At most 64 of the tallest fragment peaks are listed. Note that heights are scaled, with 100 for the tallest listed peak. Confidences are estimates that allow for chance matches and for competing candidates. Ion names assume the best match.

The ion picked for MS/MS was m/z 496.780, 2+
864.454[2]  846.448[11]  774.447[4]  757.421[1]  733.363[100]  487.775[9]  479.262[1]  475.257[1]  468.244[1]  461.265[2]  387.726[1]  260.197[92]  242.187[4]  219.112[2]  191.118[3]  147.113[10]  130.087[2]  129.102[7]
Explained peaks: b7 at 733.363; y2 at 260.197; b8 at 846.448; y1 at 147.113; precursor-H2O(2+) at 487.775; y1-H2O at 129.102; y2-H2O at 242.187; y7 at 774.447; a2 at 191.118; y1-NH3 at 130.087; b2 at 219.112; y8(2+) at 461.265; y7(2+) at 387.726; y7-NH3 at 757.421
Proposed peptide: AFSRVGDLK
How sure: 98%
Modified residues: none | Elemental formula: C44H73N13O13 | Explained intensity: 98% | Bond coverage: 4 of 8 | Neutral mass: 991.545 Da | Residues whose order the peaks leave open: S3-D7

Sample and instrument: Conditions of this sample: run type: standard. Ions fragmented via HCD. The sample consists of synthetic peptides.